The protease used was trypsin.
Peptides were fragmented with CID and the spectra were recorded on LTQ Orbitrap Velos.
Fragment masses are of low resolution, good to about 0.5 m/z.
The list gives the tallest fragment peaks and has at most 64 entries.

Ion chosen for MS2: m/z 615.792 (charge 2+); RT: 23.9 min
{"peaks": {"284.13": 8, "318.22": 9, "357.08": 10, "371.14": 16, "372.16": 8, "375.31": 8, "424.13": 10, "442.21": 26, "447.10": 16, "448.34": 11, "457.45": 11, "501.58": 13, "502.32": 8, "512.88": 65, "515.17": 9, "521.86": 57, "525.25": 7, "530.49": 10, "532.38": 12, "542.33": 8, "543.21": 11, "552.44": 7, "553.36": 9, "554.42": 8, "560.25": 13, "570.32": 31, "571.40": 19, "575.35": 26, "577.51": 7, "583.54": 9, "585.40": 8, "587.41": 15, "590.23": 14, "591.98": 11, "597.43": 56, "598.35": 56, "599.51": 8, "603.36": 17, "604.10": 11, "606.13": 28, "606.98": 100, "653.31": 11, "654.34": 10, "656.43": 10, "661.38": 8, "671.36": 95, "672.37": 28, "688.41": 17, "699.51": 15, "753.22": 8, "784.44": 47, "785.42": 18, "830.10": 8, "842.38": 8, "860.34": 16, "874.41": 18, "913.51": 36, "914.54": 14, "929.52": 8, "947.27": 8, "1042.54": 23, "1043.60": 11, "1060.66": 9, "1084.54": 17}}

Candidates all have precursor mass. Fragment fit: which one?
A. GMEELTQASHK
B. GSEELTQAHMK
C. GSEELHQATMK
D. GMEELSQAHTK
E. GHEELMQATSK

GMEELTQASHK, choice A.

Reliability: 0.99
Matched peaks:
mz,ion
284.13,y(2)
318.22,b(3)
371.14,y(3)
442.21,y(4)
447.10,b(4)
457.45,y(8)^2
512.88,y(9)-18^2
521.86,y(9)^2
542.33,b(5)-18
552.44,y(5)-18
560.25,b(5)
570.32,y(5)
587.41,y(10)^2
606.98,precursor-18^2
653.31,y(6)-18
661.38,b(6)
671.36,y(6)
672.37,y(6) isotope
784.44,y(7)
785.42,y(7) isotope
842.38,b(8)-18
860.34,b(8)
913.51,y(8)
914.54,y(8) isotope
1042.54,y(9)
1043.60,y(9) isotope
1084.54,b(10)